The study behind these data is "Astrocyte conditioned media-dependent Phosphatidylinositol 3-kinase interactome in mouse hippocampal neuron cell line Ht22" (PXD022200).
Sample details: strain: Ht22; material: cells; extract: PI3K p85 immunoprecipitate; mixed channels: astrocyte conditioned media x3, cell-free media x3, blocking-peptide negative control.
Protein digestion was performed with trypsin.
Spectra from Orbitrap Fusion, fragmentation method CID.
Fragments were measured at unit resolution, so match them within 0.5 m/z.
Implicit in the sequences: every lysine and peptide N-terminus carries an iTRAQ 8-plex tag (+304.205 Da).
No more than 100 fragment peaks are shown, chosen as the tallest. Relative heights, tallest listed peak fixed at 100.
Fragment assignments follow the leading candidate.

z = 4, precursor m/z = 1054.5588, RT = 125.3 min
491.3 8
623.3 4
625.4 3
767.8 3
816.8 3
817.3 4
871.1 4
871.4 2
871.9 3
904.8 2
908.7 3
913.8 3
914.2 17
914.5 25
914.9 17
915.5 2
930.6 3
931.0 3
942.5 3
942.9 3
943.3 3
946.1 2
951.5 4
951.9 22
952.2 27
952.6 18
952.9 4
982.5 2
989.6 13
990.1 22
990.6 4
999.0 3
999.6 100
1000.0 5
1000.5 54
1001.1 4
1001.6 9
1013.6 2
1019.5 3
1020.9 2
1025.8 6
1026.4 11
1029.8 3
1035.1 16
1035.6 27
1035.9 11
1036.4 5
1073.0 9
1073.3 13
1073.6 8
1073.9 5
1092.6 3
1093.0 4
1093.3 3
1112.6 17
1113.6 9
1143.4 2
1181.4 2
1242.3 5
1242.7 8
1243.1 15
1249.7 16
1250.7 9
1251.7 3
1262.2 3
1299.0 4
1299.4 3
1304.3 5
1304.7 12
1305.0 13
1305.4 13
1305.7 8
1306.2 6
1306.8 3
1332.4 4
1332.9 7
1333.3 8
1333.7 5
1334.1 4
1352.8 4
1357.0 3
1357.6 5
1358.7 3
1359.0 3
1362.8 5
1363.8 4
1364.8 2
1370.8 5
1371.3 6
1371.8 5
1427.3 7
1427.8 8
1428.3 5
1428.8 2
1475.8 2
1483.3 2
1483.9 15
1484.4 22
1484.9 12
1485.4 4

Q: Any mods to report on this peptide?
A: No, there is none to report.

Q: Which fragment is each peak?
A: 491.3 [b2], 914.5 [b15^3], 952.2 [b16^3], 989.6 [b17^3], 999.6 [y8], 1035.6 [b18^3], 1073.3 [b19^3], 1112.6 [y9], 1113.6 [y9 13C], 1243.1 [y20^2], 1249.7 [y10], 1250.7 [y10 13C], 1305.4 [b25^3], 1362.8 [y11], 1363.8 [y11 13C], 1475.8 [y12], 1483.9 [b17^2]

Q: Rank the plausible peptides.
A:
* ADNKFNKEQQNAFYEILHLPNLNEEQR (99%)

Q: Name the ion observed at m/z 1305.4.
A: The m/z 1305.4 peak is b25^3, meaning the first 25 residues (ADNKFNKEQQNAFYEILHLPNLNEE), charge 3+.

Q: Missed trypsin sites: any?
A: 2, C-terminal to K4 and K7.